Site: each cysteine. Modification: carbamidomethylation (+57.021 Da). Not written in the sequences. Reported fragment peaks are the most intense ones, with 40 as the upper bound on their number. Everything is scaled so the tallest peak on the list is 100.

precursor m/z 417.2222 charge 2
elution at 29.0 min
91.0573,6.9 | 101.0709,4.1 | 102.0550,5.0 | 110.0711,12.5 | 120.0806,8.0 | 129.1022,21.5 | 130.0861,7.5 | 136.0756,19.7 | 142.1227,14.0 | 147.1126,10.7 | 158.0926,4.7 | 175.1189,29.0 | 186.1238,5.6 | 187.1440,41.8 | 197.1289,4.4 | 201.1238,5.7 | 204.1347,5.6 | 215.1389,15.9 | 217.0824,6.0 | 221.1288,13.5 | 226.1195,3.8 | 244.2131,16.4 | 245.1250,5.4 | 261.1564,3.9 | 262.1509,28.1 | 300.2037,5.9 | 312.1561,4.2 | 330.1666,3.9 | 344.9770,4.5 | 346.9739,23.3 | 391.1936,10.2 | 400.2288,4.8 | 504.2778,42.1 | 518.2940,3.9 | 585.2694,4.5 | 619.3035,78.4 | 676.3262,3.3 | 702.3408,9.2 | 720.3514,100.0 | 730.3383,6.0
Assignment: ITDLESR (99%)
Modifications: none; Molecular formula: C34H60N10O14; Calculated monoisotopic mass: 832.4290 Da; Explained intensity: 64%; Backbone bonds with an ion: 6 of 6; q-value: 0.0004; Order not shown by the fragments: none
Labelled peaks:
- 102.0550: E immonium
- 158.0926: y1-NH3
- 175.1189: y1
- 187.1440: a2
- 197.1289: b2-H2O
- 215.1389: b2
- 217.0824: internal-TD
- 245.1250: y2-NH3
- 262.1509: y2
- 312.1561: b3-H2O
- 330.1666: b3
- 391.1936: y3
- 504.2778: y4
- 619.3035: y5
- 702.3408: y6-H2O
- 720.3514: y6

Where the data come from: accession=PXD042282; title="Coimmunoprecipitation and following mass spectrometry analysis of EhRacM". In terms of species, the sample is from Entamoeba histolytica HM-1:IMSS. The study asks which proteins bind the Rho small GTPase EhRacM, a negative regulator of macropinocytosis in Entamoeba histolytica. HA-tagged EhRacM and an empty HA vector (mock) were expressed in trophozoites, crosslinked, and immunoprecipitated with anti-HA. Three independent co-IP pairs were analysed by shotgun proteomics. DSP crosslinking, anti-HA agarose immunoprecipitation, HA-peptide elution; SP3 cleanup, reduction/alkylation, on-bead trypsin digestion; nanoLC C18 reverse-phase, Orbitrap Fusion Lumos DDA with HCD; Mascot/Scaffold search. Recorded for this sample: strain: HM-1:IMSS; material: trophozoites; genotype: HA-EhRacM overexpression; treatment: DSP crosslinking; medium: BIS medium; extract: anti-HA co-immunoprecipitation eluate. Peptides were generated by digestion with trypsin. Recorded on Orbitrap Fusion Lumos.